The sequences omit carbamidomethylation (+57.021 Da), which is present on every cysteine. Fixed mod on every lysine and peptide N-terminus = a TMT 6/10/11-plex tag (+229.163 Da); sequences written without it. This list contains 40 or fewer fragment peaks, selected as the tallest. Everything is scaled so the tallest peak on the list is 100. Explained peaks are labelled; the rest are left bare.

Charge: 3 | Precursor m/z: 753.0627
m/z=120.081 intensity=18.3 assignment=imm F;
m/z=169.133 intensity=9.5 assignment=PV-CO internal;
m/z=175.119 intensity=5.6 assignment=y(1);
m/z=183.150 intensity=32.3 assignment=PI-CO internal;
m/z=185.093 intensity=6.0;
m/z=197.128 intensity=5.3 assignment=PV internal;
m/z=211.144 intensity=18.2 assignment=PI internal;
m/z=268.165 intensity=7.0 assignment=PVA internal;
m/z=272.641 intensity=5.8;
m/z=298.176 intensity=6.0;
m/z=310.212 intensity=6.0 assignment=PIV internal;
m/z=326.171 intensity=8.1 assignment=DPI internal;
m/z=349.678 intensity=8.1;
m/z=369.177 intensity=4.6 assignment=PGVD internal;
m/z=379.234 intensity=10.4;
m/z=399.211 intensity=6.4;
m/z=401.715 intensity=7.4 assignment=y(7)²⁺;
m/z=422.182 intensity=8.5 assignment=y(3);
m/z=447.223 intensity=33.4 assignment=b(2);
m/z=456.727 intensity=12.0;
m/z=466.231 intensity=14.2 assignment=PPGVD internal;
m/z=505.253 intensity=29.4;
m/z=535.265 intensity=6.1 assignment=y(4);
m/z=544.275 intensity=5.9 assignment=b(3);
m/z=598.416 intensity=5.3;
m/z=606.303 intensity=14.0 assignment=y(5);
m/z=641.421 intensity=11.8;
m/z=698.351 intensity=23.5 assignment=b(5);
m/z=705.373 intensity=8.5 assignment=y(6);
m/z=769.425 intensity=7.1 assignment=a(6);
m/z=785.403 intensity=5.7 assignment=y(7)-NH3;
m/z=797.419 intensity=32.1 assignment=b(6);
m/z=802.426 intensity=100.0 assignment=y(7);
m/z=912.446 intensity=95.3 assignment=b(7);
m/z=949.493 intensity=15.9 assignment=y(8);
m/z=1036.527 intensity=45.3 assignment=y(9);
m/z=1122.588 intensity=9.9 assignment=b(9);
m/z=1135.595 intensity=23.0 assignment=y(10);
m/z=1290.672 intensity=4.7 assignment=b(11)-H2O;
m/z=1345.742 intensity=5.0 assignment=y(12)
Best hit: GCPPGVDPIVSFPVALSCR [99%]
Modified residues: only the fixed ones
Elemental formula: C97[13C]4H162N25[15N]O28S2
Precursor mass error: +2.9 ppm
Cleavages seen: 14 of 18
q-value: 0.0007
Measured neutral mass: 2256.166 Da
Order taken from the database: G1-C2, P4-G5, P8-I9, S17-C18

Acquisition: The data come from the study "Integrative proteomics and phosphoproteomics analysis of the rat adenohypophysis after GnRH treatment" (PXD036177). The sample material stems from Rattus norvegicus. Recorded for this sample: material: adenohypophysis; multiplexed conditions: negative control and GnRH (gonadorelin) treated. The proteins were cleaved with trypsin. Acquisition details: instrument Q Exactive HF, fragmentation HCD.